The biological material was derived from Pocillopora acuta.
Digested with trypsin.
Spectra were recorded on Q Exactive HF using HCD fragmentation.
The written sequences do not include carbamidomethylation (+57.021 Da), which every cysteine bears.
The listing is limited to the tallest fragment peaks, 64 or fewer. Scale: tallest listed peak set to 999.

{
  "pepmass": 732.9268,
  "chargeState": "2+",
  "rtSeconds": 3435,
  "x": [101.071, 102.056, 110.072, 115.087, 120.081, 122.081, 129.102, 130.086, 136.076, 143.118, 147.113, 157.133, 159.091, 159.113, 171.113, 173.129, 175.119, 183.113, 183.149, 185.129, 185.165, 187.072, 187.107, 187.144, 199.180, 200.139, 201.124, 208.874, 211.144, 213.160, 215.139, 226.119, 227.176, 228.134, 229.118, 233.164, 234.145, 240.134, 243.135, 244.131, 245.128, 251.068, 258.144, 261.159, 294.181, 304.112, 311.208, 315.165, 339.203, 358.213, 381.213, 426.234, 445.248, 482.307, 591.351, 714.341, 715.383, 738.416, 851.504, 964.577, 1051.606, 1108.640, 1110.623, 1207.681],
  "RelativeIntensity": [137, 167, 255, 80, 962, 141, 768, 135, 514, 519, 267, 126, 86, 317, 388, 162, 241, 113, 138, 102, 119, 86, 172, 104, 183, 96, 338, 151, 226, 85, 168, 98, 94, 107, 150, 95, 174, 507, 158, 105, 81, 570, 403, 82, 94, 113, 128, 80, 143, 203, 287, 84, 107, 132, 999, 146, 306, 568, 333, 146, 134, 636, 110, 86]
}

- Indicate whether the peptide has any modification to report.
  No, nothing to report.

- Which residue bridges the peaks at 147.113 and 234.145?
  Spacing 87.032 -> serine (S), residue mass 87.032.

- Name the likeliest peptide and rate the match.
  GLSVGSLLFPLFSK
How sure: 99%
Other candidates: none found

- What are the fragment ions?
  120.081 is immonium F; 129.102 is y1-H2O; 130.086 is y1-NH3; 143.118 is a2; 147.113 is y1; 159.113 is int(SV-CO); 171.113 is b2; 173.129 is int(LS-CO); 183.113 is int(LS-H2O); 183.149 is int(PL-CO); 187.107 is int(SV); 199.180 is int(LL-CO); 201.124 is int(LS); 211.144 is int(PL); 226.119 is int(SVG-H2O); 227.176 is int(LL); 233.164 is int(LF-CO); 234.145 is y2; 240.134 is b3-H2O; 244.131 is int(SVG); 245.128 is int(FP); 258.144 is b3; 261.159 is int(LF); 339.203 is b4-H2O; 358.213 is int(LFP); 381.213 is y3; 591.351 is y5; 738.416 is y6; 851.504 is y7; 964.577 is y8; 1108.640 is y10